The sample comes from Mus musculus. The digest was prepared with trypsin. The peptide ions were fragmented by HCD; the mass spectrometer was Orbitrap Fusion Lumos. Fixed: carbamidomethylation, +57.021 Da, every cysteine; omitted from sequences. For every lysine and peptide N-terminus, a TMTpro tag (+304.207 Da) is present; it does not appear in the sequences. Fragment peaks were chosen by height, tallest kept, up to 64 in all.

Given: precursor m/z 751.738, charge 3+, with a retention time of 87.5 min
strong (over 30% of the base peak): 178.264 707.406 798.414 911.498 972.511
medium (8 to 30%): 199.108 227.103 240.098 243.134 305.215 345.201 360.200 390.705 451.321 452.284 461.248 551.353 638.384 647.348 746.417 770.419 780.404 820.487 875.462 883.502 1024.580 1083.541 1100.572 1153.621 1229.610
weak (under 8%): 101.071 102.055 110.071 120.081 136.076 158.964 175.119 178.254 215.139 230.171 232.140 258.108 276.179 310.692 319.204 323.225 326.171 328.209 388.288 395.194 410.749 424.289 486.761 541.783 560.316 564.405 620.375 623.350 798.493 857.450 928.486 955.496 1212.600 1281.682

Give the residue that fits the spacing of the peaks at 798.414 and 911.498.
The difference is 113.084, which corresponds to leucine or isoleucine (L/I), residue mass 113.084.

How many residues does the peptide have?
It has 18 residues.

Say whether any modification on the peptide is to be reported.
Negative.

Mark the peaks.
  175.12 y1 +R
  232.14 y2 +G
  360.20 y4 +GA
  461.25 y5 +T
  560.32 y6 +V
  647.35 y7 +S
  746.42 y8 +V
  875.46 y9 +E
  972.51 y10 +P
  486.76 y10^2
  1100.57 y11 +Q
  1229.61 y12 +E
  452.28 b1 +F
  551.35 b2 +V
  638.38 b3 +S
  798.41 b4 +C
  911.50 b5 +L
  1024.58 b6 +L
  1153.62 b7 +E
  1281.68 b8 +Q
  857.45 y9-H2O
  1083.54 y11-NH3
  541.78 y11-H2O^2
  620.38 b3-H2O
  780.40 b4-H2O
  424.29 a1
  770.42 a4
  883.50 a5
  199.11 internal PE-CO
  215.14 internal LE-CO
  227.10 internal PE
  240.10 internal EQ-H2O
  243.13 internal LE
  258.11 internal EQ
  326.17 internal PEV
  101.07 Imm-Q
  102.06 Imm-E
  120.08 Imm-F
  305.22 whole tag

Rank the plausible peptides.
- FVSCLLEQPEVSVTGAGR | 99%